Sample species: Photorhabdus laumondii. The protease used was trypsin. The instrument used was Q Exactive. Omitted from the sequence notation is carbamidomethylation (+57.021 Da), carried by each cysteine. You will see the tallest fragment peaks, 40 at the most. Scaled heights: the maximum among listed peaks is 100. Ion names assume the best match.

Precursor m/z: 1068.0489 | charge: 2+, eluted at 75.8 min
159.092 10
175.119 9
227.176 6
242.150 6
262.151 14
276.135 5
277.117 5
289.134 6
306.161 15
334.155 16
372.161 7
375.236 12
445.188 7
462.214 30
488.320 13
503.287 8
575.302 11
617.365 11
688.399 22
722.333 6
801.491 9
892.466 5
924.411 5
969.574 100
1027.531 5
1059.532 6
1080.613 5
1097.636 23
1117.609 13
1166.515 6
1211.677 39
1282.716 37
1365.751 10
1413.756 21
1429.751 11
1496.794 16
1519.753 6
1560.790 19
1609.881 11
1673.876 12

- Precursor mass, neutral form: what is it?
  2134.083 Da, the result of (m/z minus 1.00728) times 2.

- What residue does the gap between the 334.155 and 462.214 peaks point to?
  The gap amounts to 128.059; the matching residue is glutamine (Q) at residue mass 128.059.

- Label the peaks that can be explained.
  y(9)+ at 969.574, y(11)+ at 1211.677, y(12)+ at 1282.716, b(3)+ at 462.214, y(10)+ at 1097.636, y(6)+ at 688.399, y(13)+ at 1413.756, y(14)+ at 1560.790, y(14)-CH4SO+ at 1496.794, b(2)+ at 334.155, a(2)+ at 306.161, y(2)+ at 262.151, y(4)+ at 488.320, y(3)+ at 375.236, y(15)+ at 1673.876, b(4)+ at 575.302, y(5)+ at 617.365, y(15)-CH4SO+ at 1609.881, W immonium at 159.092, y(1)+ at 175.119, y(7)+ at 801.491, b(3)-NH3+ at 445.188, b(9)+ at 1166.515, QL internal at 242.150, b(5)+ at 722.333, prec-NH3++ at 1059.532, LL internal at 227.176, y(16)-H2O++ at 892.466, FQ internal at 276.135, y(10)-NH3+ at 1080.613, b(7)+ at 924.411

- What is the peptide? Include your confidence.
  1) WFQLM(ox)MANQPALAELLSR (90%)
2) WFQLMM(ox)ANQPALAELLSR (5%)

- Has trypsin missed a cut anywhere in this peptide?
  None were missed.